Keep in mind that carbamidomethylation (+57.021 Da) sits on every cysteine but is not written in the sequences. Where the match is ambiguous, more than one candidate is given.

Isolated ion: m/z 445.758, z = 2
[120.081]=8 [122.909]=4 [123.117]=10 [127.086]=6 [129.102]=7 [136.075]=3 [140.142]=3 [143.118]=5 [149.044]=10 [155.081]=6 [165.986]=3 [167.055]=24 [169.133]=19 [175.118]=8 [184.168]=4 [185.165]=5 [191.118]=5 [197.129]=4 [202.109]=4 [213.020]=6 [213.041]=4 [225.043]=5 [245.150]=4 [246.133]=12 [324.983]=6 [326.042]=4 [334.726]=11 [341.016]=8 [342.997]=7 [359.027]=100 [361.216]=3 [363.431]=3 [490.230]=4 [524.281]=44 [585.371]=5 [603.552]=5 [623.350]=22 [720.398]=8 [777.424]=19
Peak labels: 524.281 y4; 623.350 y5; 777.424 y7; 720.398 y6; 175.118 y1; 143.118 a2; 361.216 y3; 136.075 Imm-Y
Assignment: LGPVYSVR
P(correct): 99%
Elemental formula: C41H67N11O11; Monoisotopic mass: 889.5022 Da; Share of listed intensity explained: 27%; Organism: Escherichia coli; Stretches of unproven order: S6-V7

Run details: The digest was prepared with trypsin. Measurements were performed with Q Exactive HF as the instrument.